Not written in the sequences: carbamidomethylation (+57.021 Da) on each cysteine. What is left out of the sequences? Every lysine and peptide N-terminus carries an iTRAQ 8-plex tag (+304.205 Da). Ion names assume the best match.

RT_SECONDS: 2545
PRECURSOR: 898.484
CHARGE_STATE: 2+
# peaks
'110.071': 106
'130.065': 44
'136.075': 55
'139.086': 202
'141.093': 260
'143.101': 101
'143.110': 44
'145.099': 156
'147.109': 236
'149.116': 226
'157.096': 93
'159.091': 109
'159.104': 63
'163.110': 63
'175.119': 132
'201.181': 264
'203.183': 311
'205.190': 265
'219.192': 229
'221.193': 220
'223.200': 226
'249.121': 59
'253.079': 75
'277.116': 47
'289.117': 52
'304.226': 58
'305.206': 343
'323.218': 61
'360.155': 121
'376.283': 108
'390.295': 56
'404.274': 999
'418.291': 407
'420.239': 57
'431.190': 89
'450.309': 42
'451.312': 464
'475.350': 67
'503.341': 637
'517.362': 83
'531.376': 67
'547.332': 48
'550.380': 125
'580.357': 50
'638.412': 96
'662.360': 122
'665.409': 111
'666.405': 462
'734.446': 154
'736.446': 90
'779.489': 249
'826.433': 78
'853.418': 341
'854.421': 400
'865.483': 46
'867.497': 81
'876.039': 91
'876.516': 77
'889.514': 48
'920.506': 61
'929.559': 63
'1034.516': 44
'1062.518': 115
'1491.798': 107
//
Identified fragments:
- y1, 451.312
- y3, 734.446
- y5, 920.506
- b1, 418.291
- b2, 547.332
- b3, 662.360
- b7, 1062.518
- a1, 390.295
- a7, 1034.516
- immonium W, 159.091
Ranked matches:
1. LEDVDGEPWK (70%)
2. none of these (30%)

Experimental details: Sample source (organism): Penaeus vannamei. The sample: material: hepatopancreas; treatment: white spot syndrome virus infection; time: 12 h post infection. Proteolysis was carried out with trypsin. The experiment used Q Exactive HF as its mass spectrometer.